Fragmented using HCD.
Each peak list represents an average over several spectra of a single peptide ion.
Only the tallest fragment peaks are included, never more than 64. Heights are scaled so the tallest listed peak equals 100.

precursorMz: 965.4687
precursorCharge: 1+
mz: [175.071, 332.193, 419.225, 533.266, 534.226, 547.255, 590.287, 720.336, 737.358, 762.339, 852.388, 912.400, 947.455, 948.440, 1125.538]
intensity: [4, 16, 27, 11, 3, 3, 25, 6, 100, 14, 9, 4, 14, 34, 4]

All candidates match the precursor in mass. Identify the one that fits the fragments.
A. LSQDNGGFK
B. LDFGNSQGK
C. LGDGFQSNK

Final answer: B, LDFGNSQGK. A count of matched b and y ions gives 1 for A, 8 for B and 1 for C.

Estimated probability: 0.99
Labelled peaks:
332.193  y3
419.225  y4
533.266  y5
590.287  y6
737.358  y7
852.388  y8
547.255  b5
762.339  b7
720.336  y7-NH3
947.455  precursor-H2O
948.440  precursor-NH3